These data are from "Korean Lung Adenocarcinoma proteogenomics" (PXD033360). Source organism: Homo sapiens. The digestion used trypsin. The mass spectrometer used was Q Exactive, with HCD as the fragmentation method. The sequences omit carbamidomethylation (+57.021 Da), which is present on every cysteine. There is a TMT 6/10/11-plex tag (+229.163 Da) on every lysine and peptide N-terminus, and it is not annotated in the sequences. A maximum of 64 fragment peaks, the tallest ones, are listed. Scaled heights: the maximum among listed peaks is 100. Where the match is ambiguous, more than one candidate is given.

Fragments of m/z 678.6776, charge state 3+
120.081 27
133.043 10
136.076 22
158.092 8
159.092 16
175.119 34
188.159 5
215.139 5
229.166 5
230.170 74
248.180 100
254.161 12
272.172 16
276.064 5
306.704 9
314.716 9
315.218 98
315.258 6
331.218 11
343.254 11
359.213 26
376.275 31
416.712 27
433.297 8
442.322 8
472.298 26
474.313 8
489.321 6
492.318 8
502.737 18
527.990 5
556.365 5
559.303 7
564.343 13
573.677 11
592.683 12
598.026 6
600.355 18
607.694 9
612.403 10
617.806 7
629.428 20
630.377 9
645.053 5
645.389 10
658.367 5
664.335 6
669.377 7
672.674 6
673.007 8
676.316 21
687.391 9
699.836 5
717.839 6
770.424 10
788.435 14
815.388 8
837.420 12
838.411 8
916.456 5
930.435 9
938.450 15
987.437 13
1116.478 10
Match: EIQSTLEGDRGSGNWR
Conf.: confident
Alternative assignments: none close
Calculated monoisotopic mass: 2033.0129 Da; Precursor mass error: -1.0 ppm; Cleavages seen: 10 of 15; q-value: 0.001; Source protein: LLGL scribble cell polarity complex component 2 (LLGL2, Q6P1M3); Protein positions: 989-1004; Order not shown by the fragments: L6-E7, G8-D9, G11-N14
Identified fragments:
120.081 27 unassigned
133.043 10 unassigned
136.076 22 unassigned
158.092 8 y1-NH3
159.092 16 imm(W)
175.119 34 y1
188.159 5 unassigned
215.139 5 unassigned
229.166 5 unassigned
230.170 74 cleaved tag
248.180 100 unassigned
254.161 12 unassigned
272.172 16 unassigned
276.064 5 unassigned
306.704 9 unassigned
314.716 9 unassigned
315.218 98 unassigned
315.258 6 unassigned
331.218 11 a1
343.254 11 unassigned
359.213 26 b1
376.275 31 unassigned
416.712 27 y7^2
433.297 8 unassigned
442.322 8 unassigned
472.298 26 b2
474.313 8 unassigned
489.321 6 unassigned
492.318 8 unassigned
502.737 18 y9^2
527.990 5 unassigned
556.365 5 unassigned
559.303 7 unassigned
564.343 13 unassigned
573.677 11 unassigned
592.683 12 unassigned
598.026 6 unassigned
600.355 18 b3
607.694 9 unassigned
612.403 10 unassigned
617.806 7 unassigned
629.428 20 unassigned
630.377 9 unassigned
645.053 5 unassigned
645.389 10 unassigned
658.367 5 unassigned
664.335 6 unassigned
669.377 7 b4-H2O
672.674 6 parent-H2O^3
673.007 8 parent-NH3^3
676.316 21 y6
687.391 9 b4
699.836 5 unassigned
717.839 6 y13^2
770.424 10 b5-H2O
788.435 14 b5
815.388 8 y7-NH3
837.420 12 b14^2
838.411 8 y15^2
916.456 5 unassigned
930.435 9 unassigned
938.450 15 unassigned
987.437 13 y9-NH3
1116.478 10 y10-NH3